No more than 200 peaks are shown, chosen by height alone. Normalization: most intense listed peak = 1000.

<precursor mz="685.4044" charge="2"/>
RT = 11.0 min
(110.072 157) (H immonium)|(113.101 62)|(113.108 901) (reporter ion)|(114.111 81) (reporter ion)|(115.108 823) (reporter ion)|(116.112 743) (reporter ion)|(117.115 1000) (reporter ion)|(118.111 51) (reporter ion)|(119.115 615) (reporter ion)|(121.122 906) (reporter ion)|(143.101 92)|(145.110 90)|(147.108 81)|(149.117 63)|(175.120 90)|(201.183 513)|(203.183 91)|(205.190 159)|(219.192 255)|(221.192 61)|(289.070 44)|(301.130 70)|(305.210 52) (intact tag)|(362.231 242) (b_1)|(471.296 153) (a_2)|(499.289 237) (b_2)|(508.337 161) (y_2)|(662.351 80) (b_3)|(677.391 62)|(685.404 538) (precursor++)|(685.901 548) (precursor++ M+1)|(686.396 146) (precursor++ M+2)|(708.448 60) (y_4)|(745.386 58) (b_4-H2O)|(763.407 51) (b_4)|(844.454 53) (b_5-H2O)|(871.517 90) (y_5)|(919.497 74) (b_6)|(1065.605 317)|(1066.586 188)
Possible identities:
- (itraq8)-GHYTVGK(itraq8) (high, 99%)
Precursor error: -2.4 ppm; Explained intensity: 78%; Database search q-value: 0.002; Measured neutral mass: 1368.794 Da; Residues the ladder does not order: none

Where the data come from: Proteolysis: trypsin. Acquisition was done on Q Exactive.